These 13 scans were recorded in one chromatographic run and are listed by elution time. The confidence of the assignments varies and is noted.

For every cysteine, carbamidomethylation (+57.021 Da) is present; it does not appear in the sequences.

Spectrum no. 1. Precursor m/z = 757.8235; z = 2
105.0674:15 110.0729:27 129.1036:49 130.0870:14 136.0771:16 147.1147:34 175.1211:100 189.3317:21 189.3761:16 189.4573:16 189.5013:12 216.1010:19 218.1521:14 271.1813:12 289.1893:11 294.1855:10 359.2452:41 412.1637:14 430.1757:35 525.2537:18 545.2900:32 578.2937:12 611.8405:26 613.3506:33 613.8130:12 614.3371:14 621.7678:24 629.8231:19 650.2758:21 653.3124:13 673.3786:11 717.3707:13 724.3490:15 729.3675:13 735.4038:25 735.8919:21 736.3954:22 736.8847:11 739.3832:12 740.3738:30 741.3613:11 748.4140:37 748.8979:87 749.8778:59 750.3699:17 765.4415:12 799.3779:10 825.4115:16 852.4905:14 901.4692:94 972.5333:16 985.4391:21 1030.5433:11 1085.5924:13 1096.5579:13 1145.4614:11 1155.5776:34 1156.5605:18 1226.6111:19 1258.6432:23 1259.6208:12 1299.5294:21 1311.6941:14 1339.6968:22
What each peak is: 147.1147 is y1 +K | 294.1855 is y2 +F | 525.2537 is y4 +CA | 653.3124 is y5 +Q | 724.3490 is y6 +A | 825.4115 is y7 +T | 985.4391 is y8 +C | 1145.4614 is y9 +C | 621.7678 is y10^2+ +P | 1299.5294 is y11 +G | 650.2758 is y11^2+ | 216.1010 is b2 +SQ | 129.1036 is y1-H2O | 130.0870 is y1-NH3
Peptide call: SQGPCCTAQCAFK - fairly confident
Formula: C60H95N19O21S3

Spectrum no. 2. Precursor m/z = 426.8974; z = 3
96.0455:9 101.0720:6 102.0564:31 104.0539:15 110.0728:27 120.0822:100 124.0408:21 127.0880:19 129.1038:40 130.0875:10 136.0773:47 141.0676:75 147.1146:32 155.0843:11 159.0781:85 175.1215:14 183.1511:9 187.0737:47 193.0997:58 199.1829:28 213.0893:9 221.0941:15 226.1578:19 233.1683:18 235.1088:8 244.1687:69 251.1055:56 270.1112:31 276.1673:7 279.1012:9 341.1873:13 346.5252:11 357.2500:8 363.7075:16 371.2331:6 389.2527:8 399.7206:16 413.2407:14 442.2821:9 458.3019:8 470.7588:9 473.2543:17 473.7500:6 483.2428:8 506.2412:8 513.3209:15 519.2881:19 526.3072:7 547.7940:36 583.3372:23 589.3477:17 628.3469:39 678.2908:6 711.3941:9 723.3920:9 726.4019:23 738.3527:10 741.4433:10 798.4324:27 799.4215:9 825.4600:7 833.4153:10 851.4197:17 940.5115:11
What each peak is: 175.1215 is y1 +R | 276.1673 is y2 +T | 389.2527 is y3 +L | 526.3072 is y4 +H | 583.3372 is y5 +G | 711.3941 is y6 +Q | 798.4324 is y7 +S | 399.7206 is y7^2+ | 473.2543 is y8^2+ +F | 221.0941 is b2 +GY | 193.0997 is a2 | 101.0720 is Q immonium | 110.0728 is H immonium | 120.0822 is F immonium | 136.0773 is Y immonium
Peptide call: GYLFSQGHLTR - confident
Formula: C58H87N17O16

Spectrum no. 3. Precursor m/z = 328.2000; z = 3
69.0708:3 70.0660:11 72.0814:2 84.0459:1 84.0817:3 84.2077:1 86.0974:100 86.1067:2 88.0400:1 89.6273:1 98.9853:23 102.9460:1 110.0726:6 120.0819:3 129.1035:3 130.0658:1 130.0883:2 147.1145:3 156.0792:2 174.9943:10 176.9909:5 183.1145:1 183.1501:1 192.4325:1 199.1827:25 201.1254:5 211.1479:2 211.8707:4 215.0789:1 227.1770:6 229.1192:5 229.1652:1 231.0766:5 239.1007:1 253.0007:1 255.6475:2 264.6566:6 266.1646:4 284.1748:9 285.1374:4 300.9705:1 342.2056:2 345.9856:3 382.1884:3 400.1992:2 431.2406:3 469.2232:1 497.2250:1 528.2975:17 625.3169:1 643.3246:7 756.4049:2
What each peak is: 147.1145 is y1 +K | 284.1748 is y2 +H | 431.2406 is y3 +F | 528.2975 is y4 +P | 264.6566 is y4^2+ | 643.3246 is y5 +D | 756.4049 is y6 +I | 227.1770 is b2 +IL | 129.1035 is y1-H2O | 130.0883 is y1-NH3 | 266.1646 is y2-H2O | 625.3169 is y5-H2O | 199.1827 is a2 | 201.1254 is ID-CO internal | 229.1192 is ID internal | 285.1374 is FH internal | 342.2056 is LID internal | 382.1884 is PFH internal | 70.0660 is P immonium | 84.0817 is K-NH3 immonium | 86.0974 is L/I immonium | 88.0400 is D immonium | 110.0726 is H immonium | 120.0819 is F immonium
Peptide call: ILIDPFHK - confident
Formula: C48H75N11O11

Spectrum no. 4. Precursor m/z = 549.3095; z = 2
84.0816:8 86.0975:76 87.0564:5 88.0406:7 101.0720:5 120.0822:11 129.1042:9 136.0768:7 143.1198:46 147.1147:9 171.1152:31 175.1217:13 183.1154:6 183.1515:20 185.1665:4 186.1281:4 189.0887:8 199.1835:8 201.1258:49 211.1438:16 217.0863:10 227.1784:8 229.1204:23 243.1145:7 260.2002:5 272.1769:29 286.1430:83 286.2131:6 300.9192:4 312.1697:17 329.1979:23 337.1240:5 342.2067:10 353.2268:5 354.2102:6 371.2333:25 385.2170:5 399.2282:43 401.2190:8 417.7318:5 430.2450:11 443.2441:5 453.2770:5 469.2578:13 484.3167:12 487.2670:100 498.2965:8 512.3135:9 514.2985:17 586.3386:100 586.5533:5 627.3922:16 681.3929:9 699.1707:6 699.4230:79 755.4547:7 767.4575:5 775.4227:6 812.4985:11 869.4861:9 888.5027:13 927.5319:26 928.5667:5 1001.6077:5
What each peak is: 175.1217 is y1 +R | 272.1769 is y2 +P | 401.2190 is y3 +E | 514.2985 is y4 +L | 627.3922 is y5 +L | 755.4547 is y6 +Q | 869.4861 is y7 +N | 229.1204 is b2 +DL | 88.0406 is a1 | 201.1258 is a2 | 453.2770 is LLEP internal | 86.0975 is L/I immonium | 87.0564 is N immonium | 101.0720 is Q immonium
Peptide call: DLNQLLEPR - fairly confident
Formula: C47H80N14O16

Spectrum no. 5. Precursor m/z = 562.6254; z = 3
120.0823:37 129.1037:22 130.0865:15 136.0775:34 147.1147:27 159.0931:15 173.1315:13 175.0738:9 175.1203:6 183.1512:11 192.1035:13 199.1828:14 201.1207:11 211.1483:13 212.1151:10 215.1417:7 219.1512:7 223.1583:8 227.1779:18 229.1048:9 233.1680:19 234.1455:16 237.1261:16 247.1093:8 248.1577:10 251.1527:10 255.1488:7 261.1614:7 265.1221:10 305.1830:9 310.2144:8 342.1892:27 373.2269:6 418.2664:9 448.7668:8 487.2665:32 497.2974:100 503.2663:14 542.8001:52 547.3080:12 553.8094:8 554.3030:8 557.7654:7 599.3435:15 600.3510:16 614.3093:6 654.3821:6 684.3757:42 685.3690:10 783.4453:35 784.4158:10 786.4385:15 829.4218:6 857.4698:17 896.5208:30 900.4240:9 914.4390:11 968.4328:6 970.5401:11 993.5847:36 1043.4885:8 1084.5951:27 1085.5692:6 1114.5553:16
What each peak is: 175.1203 is y1 +R | 373.2269 is y3 +TP | 487.2665 is y4 +N | 600.3510 is y5 +I | 786.4385 is y6 +W | 857.4698 is y7 +A | 970.5401 is y8 +L | 554.3030 is y9^2+ +H | 900.4240 is b8 | 255.1488 is y2-NH3 | 175.0738 is a2 | 120.0823 is F immonium | 159.0931 is W immonium
Peptide call: DSQFTHLAWINTPR - fairly confident
Formula: C76H112N22O22

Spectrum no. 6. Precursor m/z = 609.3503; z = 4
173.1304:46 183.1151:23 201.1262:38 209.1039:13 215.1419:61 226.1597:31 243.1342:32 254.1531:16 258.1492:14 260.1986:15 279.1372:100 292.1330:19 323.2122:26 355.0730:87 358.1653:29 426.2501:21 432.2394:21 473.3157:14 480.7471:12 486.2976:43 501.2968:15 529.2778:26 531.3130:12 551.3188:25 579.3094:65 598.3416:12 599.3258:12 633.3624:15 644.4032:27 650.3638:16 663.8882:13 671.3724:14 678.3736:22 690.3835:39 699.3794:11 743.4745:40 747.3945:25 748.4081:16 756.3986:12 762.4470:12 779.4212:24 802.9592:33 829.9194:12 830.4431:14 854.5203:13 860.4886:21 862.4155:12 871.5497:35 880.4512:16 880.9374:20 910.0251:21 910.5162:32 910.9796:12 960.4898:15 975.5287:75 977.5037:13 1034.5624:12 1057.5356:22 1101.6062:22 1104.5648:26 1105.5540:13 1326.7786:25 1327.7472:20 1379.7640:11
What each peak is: 279.1372 is y2 +PY | 748.4081 is y6 | 960.4898 is y8 +PD | 480.7471 is y8^2+ | 1057.5356 is y9 +P | 529.2778 is y9^2+ | 1379.7640 is y12 +PPK | 690.3835 is y12^2+ | 802.9592 is y14^2+ +PK | 910.0251 is y16^2+ +TI | 201.1262 is b2 +VT | 183.1151 is b2-H2O | 254.1531 is b3-H2O | 699.3794 is b8-H2O | 173.1304 is a2 | 258.1492 is SGI internal | 323.2122 is PKP internal
Peptide call: VTASSGITIPKPPKPPDKPLMPY - fairly confident
Formula: C113H184N26O31S

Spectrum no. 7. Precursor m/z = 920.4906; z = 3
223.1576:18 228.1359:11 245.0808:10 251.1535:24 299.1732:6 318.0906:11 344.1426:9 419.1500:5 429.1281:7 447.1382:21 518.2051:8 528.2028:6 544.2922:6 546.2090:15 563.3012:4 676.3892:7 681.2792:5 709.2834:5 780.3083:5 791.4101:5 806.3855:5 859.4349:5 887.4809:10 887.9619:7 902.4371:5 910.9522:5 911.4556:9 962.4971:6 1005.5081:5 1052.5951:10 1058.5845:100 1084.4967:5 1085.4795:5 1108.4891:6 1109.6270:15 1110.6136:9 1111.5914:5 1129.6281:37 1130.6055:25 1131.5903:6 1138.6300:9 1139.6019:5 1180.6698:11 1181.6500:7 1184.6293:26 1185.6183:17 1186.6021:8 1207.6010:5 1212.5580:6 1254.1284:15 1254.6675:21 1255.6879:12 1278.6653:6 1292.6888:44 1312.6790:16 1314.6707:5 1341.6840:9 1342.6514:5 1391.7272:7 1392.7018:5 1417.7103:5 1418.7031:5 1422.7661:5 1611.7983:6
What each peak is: 1052.5951 is y9 | 1109.6270 is y10 +G | 1180.6698 is y11 +A | 1422.7661 is y13 +EI | 1254.1284 is y22^2+ | 251.1535 is b2 +HL | 1108.4891 is b9 | 1139.6019 is y20-NH3^2+ | 223.1576 is a2
Peptide call: HLPDNECIEKVEIAGPGFINVHLR as its M+2 isotope - leaning

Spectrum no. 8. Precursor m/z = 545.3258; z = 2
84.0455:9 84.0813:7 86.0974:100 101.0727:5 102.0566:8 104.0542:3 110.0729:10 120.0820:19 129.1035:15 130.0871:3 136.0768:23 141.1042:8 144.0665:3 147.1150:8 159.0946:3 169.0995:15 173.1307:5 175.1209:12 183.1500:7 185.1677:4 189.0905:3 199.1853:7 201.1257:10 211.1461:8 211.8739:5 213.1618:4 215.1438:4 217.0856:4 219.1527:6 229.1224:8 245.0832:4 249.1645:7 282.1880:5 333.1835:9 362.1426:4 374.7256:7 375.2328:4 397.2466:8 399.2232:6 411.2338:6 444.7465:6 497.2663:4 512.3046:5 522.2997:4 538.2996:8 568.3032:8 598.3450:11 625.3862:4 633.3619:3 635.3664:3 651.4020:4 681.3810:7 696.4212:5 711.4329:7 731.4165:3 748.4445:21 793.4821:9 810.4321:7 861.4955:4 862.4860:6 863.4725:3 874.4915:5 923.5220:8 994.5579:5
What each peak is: 175.1209 is y1 +R | 375.2328 is y3 +VT | 538.2996 is y4 +Y | 651.4020 is y5 +I | 748.4445 is y6 +P | 374.7256 is y6^2+ | 229.1224 is b2 +LD | 731.4165 is y6-NH3 | 201.1257 is a2 | 86.0974 is L/I immonium | 136.0768 is Y immonium
Peptide call: LDLPIYVTR - leaning

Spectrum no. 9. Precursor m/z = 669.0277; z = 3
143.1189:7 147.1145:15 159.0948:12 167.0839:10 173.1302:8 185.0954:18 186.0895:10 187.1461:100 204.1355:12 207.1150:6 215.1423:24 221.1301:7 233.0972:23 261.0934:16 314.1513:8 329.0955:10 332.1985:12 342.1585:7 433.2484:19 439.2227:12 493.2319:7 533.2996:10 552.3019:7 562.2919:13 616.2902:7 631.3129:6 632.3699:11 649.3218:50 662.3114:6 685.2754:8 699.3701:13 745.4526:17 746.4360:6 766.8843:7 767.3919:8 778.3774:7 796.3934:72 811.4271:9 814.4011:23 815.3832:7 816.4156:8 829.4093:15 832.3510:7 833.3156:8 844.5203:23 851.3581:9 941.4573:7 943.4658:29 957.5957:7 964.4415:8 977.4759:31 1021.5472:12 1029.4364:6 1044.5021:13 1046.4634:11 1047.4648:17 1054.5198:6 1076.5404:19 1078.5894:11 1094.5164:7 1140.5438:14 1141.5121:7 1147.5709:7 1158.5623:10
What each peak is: 147.1145 is y1 +K | 533.2996 is y5 | 632.3699 is y6 +V | 745.4526 is y7 +L | 844.5203 is y8 +V | 186.0895 is b2 +AN | 314.1513 is b3 +Q | 1047.4648 is b10
Peptide call: ANQTSVGCTQLVLVEGLSK as its M+1 isotope - fairly confident
Formula: C84H146N24O30S

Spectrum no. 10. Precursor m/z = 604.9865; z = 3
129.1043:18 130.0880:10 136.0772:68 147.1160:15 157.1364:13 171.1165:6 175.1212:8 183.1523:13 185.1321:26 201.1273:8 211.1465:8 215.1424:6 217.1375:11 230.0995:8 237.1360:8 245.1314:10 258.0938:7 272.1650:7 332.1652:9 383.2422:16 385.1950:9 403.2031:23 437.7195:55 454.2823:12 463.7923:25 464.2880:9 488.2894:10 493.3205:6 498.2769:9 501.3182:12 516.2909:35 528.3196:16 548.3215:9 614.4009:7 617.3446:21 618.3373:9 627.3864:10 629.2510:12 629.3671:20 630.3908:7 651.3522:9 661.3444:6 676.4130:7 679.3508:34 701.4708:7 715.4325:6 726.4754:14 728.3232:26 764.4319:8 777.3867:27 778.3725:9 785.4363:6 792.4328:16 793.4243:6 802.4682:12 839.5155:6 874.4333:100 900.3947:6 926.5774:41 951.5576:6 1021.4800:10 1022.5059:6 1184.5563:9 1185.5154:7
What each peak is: 147.1160 is y1 +K | 383.2422 is y3 +HV | 454.2823 is y4 +A | 617.3446 is y5 +Y | 777.3867 is y6 +C | 874.4333 is y7 +P | 437.7195 is y7^2+ | 1021.4800 is y8 +F | 1184.5563 is y9 +Y | 211.1465 is b2 +IP | 516.2909 is b5 +FSA | 629.3671 is b6 +I | 792.4328 is b7 +Y | 129.1043 is y1-H2O | 130.0880 is y1-NH3 | 498.2769 is b5-H2O | 183.1523 is a2 | 488.2894 is a5 | 217.1375 is PF-CO internal | 230.0995 is PC-CO internal | 237.1360 is HV internal | 245.1314 is PF internal | 258.0938 is PC internal | 272.1650 is SAI internal | 332.1652 is PFS internal | 403.2031 is PFSA internal | 629.2510 is PCYAH internal | 679.3508 is PFSAIY internal | 728.3232 is PCYAHV internal | 136.0772 is Y immonium
Peptide call: IPFSAIYFPCYAHVK - confident
Formula: C89H125N19O20S

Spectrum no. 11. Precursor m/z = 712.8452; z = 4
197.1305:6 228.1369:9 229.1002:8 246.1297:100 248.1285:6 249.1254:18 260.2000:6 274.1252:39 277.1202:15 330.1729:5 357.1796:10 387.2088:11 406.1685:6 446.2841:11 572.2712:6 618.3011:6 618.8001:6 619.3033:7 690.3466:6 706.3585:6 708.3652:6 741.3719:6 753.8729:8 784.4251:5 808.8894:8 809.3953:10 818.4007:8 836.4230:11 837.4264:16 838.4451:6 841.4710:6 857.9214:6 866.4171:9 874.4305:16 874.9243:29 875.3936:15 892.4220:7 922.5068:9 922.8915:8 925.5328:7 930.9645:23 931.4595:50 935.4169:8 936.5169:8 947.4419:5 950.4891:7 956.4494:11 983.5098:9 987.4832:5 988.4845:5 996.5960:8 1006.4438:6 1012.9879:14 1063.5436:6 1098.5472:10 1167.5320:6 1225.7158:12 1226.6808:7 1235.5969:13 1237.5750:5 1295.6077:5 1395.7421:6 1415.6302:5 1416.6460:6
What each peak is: 572.2712 is y4 | 818.4007 is y6 +FV | 1167.5320 is y9 +DYA | 1295.6077 is y10 +K | 956.4494 is y15^2+ | 1012.9879 is y16^2+ +I | 277.1202 is b2 +FE | 406.1685 is b3 +E | 947.4419 is y15-H2O^2+ | 1006.4438 is b17-NH3^2+ | 249.1254 is a2
Peptide call: FEEYGPVIECDIVKDYAFVHMER as its M+2 isotope - fairly confident
Formula: C129H188N30O39S2

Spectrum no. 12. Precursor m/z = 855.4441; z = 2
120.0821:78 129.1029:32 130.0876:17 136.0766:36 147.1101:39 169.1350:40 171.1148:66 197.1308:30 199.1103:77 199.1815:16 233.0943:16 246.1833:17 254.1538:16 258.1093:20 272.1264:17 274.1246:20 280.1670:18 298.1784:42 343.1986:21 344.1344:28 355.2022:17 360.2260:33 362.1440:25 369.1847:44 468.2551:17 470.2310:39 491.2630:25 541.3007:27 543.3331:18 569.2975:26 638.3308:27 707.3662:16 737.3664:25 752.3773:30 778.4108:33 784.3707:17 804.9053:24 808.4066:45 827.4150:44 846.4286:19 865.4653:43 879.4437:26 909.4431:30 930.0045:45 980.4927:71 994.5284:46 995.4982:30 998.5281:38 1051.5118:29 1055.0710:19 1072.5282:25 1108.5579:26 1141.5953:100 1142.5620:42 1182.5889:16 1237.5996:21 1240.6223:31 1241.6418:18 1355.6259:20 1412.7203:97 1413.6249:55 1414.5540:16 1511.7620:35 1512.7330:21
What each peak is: 147.1101 is y1 +K | 246.1833 is y2 +V | 360.2260 is y3 +N | 491.2630 is y4 +M | 638.3308 is y5 +F | 752.3773 is y6 +N | 865.4653 is y7 +L | 1240.6223 is y10 +VFE | 1511.7620 is y13 +VGD | 804.9053 is y14^2+ +P | 199.1103 is b2 +TP | 298.1784 is b3 +V | 355.2022 is b4 +G | 470.2310 is b5 +D | 569.2975 is b6 +V | 1072.5282 is b10 | 129.1029 is y1-H2O | 130.0876 is y1-NH3 | 343.1986 is y3-NH3 | 280.1670 is b3-H2O | 171.1148 is a2 | 541.3007 is a6 | 846.4286 is precursor-H2O^2+ | 272.1264 is VGD internal | 120.0821 is F immonium
Peptide call: TPVGDVFELNFMNVK - confident
Formula: C78H120N18O23S

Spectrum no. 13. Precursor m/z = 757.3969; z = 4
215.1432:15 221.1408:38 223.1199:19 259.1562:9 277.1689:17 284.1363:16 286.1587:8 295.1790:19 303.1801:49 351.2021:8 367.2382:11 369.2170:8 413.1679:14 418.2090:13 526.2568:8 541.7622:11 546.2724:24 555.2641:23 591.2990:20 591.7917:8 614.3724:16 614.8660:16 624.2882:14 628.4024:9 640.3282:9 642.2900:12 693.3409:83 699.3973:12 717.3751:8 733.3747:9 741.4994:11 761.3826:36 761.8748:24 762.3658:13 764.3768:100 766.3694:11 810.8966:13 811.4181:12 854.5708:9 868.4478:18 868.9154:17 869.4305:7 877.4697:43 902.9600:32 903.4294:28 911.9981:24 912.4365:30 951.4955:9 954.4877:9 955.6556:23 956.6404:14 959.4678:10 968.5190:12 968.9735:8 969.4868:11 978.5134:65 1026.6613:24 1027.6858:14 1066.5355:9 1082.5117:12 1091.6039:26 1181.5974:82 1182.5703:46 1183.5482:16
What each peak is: 303.1801 is y2 +QR | 418.2090 is y3 +D | 546.2724 is y4 +Q | 693.3409 is y5 +F | 764.3768 is y6 +A | 877.4697 is y7 +L | 978.5134 is y8 +T | 1091.6039 is y9 +I | 413.1679 is b4 | 526.2568 is b5 +I | 1082.5117 is b10 | 541.7622 is b10^2+ | 1181.5974 is b11 +V | 591.2990 is b11^2+ | 761.3826 is b14^2+ +PWG | 810.8966 is b15^2+ +V | 286.1587 is y2-NH3 | 903.4294 is b17-NH3^2+ | 959.4678 is b18-H2O^2+ | 1066.5355 is b20-H2O^2+ | 215.1432 is IT internal | 555.2641 is PWGVD internal
Peptide call: PADEIAVDRDVPWGVDSLITLAFQDQR - confident
Formula: C134H208N36O44

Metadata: Organism: Homo sapiens. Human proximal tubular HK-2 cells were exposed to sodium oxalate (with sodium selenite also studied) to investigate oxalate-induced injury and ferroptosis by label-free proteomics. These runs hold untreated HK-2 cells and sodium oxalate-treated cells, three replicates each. Sample conditions: strain: HK-2; material: cells. The digestion used trypsin. Which instrument and fragmentation? Q Exactive and HCD.